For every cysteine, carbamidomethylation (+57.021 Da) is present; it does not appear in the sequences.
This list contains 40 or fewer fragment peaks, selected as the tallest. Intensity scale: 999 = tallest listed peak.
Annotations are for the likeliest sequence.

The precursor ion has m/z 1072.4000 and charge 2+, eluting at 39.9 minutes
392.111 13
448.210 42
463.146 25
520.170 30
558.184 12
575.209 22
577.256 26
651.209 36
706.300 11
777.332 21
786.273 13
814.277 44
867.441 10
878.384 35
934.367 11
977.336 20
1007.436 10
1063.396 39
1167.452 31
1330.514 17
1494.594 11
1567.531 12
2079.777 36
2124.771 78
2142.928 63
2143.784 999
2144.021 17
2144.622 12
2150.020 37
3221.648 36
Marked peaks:
b3 392.111
y4 448.210
b4 463.146
b5 520.170
y5 577.256
b6 651.209
y6 706.300
y7 777.332
a7 786.273
b7 814.277
y8 878.384
y16^2 934.367
b8 977.336
y9 1007.436
parent-H2O^2 1063.396
y10 1167.452
y11 1330.514
b13 1567.531
parent 2143.784
Candidate: M[Oxidation]EDAGMYYCETAEEGTDR
Conf.: 0.99
Bond coverage: 13 of 17 | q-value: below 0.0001 | Protein: Serpin peptidase inhibitor, clade G (C1 inhibitor), member 1 (LOC100135924, A0A8K9XK11) | Precursor neutral mass: 2142.785 Da | Order not shown by the fragments: M1-E2, G15-R18

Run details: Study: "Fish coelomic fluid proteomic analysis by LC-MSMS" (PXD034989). Protease: trypsin. Recorded on timsTOF Pro.